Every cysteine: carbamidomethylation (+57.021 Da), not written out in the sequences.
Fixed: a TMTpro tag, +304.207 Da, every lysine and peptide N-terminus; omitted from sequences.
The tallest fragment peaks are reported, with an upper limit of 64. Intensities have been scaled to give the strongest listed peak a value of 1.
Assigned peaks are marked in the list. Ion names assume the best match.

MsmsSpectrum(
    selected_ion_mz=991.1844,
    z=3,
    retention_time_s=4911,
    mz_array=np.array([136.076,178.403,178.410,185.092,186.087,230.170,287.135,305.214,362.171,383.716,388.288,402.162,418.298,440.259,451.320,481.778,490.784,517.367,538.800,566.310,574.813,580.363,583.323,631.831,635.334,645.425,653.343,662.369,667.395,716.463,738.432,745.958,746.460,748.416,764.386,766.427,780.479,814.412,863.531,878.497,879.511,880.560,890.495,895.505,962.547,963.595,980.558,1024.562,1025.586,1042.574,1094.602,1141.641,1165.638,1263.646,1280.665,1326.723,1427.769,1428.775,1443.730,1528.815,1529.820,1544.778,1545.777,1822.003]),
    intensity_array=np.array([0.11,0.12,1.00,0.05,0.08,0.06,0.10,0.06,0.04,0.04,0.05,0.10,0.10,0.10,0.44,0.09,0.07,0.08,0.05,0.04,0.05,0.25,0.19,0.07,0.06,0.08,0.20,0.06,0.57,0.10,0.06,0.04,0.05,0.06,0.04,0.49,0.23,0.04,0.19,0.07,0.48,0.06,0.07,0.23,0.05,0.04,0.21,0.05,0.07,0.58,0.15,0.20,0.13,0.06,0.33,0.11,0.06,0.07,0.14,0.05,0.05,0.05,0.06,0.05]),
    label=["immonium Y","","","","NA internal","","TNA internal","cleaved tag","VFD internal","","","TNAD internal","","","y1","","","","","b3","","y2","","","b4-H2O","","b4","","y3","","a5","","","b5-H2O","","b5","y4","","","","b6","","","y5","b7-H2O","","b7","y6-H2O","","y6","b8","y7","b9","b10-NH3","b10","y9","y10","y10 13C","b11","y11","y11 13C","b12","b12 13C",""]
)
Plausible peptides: {"SSSSLLTNADYTTGQVFDLSEK": 0.99}
Modified residues: only the fixed ones; Elemental formula: C117[13C]14H209N27[15N]4O46; Monoisotopic mass: 2970.5319 Da; Mass error: -0.2 ppm; Explained intensity: 66%; Cleavages seen: 18 of 21; Stretches of unproven order: S1-S3, G14-Q15

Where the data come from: The sample material stems from Homo sapiens. Conditions of this sample: strain: HCT116; material: cell lysate; extract: soluble fraction after 48-58 °C heat gradient; multiplexed treatments: water control, O-acetyl-ADP-ribose, ADP-ribose, nicotinamide, NAD, AMP (1 mM each). Protein cleavage by trypsin. Instrument: Orbitrap Fusion Lumos (fragmentation by HCD).